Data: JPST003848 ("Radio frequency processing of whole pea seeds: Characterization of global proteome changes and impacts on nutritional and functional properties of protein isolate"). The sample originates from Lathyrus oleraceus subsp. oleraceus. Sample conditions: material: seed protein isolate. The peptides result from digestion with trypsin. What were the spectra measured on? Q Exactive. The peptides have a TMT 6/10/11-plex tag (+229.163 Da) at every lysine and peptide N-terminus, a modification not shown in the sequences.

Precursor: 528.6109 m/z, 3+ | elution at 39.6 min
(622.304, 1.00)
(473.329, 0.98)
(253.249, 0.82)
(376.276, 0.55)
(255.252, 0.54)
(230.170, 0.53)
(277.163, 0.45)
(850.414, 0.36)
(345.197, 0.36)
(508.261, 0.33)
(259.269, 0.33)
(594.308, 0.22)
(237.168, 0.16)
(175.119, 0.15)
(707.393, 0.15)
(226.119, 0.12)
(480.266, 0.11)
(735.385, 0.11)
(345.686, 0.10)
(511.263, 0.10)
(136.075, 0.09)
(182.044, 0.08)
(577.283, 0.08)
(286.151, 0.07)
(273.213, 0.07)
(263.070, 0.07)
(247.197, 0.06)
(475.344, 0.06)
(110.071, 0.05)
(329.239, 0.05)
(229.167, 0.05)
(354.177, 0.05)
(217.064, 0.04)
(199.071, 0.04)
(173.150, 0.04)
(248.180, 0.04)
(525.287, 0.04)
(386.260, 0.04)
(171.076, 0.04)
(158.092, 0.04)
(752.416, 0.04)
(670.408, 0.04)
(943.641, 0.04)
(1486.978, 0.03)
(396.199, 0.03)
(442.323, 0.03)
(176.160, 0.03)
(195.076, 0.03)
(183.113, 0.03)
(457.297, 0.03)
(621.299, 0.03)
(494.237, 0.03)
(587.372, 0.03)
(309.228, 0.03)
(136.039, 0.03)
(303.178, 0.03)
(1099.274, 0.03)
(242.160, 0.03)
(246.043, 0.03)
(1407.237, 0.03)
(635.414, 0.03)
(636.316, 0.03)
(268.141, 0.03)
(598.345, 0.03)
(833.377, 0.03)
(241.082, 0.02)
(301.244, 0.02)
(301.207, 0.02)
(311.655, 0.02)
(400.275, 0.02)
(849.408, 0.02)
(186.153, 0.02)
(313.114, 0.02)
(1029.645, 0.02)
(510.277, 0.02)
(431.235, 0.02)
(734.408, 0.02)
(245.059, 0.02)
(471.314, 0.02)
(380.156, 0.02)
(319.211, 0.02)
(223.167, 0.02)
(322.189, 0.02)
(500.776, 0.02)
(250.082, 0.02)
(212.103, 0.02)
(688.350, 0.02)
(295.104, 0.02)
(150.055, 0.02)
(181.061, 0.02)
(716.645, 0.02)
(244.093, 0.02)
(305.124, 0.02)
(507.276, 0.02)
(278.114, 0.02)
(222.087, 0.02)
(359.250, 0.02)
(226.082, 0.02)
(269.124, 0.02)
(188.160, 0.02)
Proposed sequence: DYNIDM(ox)NPK [very high, 99%]
PTMs: oxidation on M6 | Chemical formula: C63[13C]8H112N14[15N]2O22S | Calculated mass: 1582.8067 Da | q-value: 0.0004 | Residues the ladder does not order: none
Peak labels:
136.075 → imm Y
212.103 → internal-NP
230.170 → whole tag
237.168 → y2++
263.070 → internal-DM(ox)
278.114 → internal-YN
345.197 → b1
359.250 → y1-NH3
376.276 → y1
473.329 → y2
480.266 → a2
507.276 → parent-CH4SO+++
508.261 → b2
587.372 → y3
594.308 → a3
622.304 → b3
670.408 → y4-CH4SO
707.393 → a4
734.408 → y4
735.385 → b4
850.414 → b5